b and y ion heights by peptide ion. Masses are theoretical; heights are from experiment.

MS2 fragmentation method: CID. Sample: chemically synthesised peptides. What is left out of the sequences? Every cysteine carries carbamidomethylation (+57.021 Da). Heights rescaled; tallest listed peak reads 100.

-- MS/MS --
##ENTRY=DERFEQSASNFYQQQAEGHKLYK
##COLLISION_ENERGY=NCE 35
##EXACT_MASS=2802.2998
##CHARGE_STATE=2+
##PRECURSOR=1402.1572
mass/charge,int,Ion
548.246,1,b4
551.355,3,y4
677.289,6,b5
688.414,2,y5
745.436,11,y6
746.881,5,y12^2
805.348,3,b6
874.478,4,y7
892.380,2,b7
945.515,5,y8
963.417,5,b8
1050.449,4,b9
1073.574,1,y9
1126.983,10,b19^2
1164.492,8,b10
1191.031,42,b20^2
1201.632,3,y10
1247.573,8,b21^2
1280.122,20,y21^2
1311.560,10,b11
1329.691,47,y11
1344.644,100,y22^2
1474.623,8,b12
1492.754,5,y12
1602.682,8,b13
1639.823,3,y13
1730.740,5,b14
1753.866,2,y14
1840.898,3,y15
1858.799,6,b15
1911.935,2,y16
1929.836,5,b16
1998.967,2,y17

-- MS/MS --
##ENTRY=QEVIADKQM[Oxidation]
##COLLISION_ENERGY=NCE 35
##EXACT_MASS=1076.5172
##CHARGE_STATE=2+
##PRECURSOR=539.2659
mass/charge,int,Ion
166.053,4,y1
258.108,11,b2
294.112,8,y2
357.177,19,b3
361.181,7,y6^2
410.715,5,y7^2
422.207,23,y3
470.261,8,b4
608.271,100,y5
656.325,3,b6
721.355,41,y6
784.420,2,b7
820.423,19,y7
912.479,5,b8

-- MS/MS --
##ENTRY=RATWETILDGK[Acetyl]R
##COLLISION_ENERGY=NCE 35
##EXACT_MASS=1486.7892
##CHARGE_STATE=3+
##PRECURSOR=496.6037
mass/charge,int,Ion
175.119,2,y1
315.682,30,y5^2
322.661,2,b5^2
345.224,2,y2
372.224,9,y6^2
373.185,8,b6^2
402.246,36,y3
422.748,6,y7^2
429.727,61,b7^2
486.269,100,b8^2
515.273,2,b4
517.273,73,y4
543.783,39,b9^2
572.293,3,b10^2
630.357,75,y5
630.833,15,y10^2
644.315,5,b5
657.346,8,b11^2
743.441,2,y6
745.363,17,b6
844.489,1,y7
858.447,26,b7
971.531,1,b8